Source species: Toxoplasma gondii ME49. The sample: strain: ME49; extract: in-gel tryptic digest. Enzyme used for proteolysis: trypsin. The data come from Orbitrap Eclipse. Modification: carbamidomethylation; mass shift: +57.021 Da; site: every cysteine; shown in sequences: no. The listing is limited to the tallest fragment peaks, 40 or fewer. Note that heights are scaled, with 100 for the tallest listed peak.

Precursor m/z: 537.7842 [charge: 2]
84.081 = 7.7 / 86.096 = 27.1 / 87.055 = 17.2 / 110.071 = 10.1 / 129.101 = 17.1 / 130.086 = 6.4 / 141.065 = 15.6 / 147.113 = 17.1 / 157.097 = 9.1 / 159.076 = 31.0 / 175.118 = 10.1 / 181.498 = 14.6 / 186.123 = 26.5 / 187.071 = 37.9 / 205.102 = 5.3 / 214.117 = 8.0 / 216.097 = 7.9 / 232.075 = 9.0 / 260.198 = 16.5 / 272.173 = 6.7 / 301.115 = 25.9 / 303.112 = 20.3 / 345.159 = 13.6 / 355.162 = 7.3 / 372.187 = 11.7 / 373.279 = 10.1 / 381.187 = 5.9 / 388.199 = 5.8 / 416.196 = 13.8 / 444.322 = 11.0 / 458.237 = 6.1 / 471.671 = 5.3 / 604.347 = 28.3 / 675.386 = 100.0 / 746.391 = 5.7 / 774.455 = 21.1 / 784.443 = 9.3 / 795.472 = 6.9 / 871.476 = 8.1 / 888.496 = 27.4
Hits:
#1 GENVACALLK (confidence 99%)
Formula: C45H79N13O15S
Explained intensity: 78%
Bond coverage: 8 of 9
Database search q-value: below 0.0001
Fragment matches: y6 675.386; b2 187.071; a2 159.076; y5 604.347; y8 888.496; imm L/I 86.096; int NV-CO 186.123; b3 301.115; y7 774.455; int ACA 303.112; imm N 87.055; y1-H2O 129.101; y1 147.113; y2 260.198; int ACAL 416.196; int CAL 345.159; y4 444.322; y3 373.279; int AC 232.075; y8-NH3 871.476; int NV 214.117; imm K-NH3 84.081; y1-NH3 130.086